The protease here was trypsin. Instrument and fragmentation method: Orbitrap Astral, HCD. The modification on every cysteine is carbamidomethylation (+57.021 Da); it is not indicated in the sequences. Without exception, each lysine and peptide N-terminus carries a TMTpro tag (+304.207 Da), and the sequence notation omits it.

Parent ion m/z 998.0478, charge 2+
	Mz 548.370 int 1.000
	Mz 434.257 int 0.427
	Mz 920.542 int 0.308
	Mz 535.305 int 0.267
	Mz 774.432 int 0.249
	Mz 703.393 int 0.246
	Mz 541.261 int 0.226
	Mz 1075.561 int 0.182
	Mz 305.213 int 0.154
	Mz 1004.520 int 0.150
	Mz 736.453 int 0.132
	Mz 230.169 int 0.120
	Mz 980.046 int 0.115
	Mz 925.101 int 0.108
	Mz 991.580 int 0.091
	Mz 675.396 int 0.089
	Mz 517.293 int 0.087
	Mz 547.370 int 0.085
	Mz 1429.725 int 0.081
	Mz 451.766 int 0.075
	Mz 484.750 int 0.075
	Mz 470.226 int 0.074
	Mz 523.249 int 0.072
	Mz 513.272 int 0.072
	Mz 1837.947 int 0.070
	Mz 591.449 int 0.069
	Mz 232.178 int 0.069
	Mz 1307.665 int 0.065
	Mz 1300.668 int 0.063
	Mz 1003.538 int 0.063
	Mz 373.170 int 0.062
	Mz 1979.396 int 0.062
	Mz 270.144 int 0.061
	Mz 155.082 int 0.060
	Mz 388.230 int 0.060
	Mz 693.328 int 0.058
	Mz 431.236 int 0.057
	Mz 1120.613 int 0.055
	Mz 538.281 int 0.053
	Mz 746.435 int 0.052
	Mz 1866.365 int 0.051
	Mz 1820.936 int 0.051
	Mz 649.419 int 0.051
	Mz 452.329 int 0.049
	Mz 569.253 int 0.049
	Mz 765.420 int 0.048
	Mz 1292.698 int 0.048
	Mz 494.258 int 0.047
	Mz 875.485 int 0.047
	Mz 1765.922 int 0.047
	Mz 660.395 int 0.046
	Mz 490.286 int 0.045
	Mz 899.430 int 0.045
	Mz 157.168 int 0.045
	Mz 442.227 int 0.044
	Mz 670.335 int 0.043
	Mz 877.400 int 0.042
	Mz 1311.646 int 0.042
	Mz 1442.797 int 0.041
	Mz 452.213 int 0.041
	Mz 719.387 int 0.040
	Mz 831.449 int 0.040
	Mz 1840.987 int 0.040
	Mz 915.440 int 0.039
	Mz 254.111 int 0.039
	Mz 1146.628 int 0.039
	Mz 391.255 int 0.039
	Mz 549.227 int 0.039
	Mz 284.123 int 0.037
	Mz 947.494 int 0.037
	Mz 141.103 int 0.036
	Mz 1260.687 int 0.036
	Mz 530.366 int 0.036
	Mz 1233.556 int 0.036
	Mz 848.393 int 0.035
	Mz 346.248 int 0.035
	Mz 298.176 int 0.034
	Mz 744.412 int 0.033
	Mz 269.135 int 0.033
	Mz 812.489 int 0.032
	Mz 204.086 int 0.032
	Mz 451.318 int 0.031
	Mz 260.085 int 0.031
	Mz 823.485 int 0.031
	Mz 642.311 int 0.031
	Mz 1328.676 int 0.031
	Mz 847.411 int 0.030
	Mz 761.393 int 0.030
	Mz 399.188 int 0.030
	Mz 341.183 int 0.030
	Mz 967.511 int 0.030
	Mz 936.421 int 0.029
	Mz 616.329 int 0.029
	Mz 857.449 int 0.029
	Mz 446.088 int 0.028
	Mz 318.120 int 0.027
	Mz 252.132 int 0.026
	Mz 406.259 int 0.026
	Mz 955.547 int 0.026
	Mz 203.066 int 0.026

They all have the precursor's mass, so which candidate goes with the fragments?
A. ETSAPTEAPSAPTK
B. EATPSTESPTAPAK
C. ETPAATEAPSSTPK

ETPAATEAPSSTPK, labeled C. Matched b and y ions per candidate: 4 for A, 4 for B and 16 for C.

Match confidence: 99%
Peak annotations: internal-TPA-H2O (252.132), internal-TPA (270.144), whole tag (305.213), internal-TPAA (341.183), internal-AATE (373.170), internal-TEAP (399.188), a1 (406.259), b1 (434.257), y1 (451.318), internal-PAATE (470.226), b2-H2O (517.293), y2-H2O (530.366), b2 (535.305), internal-PAATEA (541.261), y2 (548.370), y3 (649.419), a4 (675.396), b4 (703.393), y4 (736.453), a5 (746.435), b5 (774.432), y5 (823.485), b6 (875.485), y6 (920.542), y7 (991.580), b7 (1004.520), b8 (1075.561), y8 (1120.613), y10 (1292.698), b11-H2O (1328.676), b12-H2O (1429.725), y12-H2O (1442.797)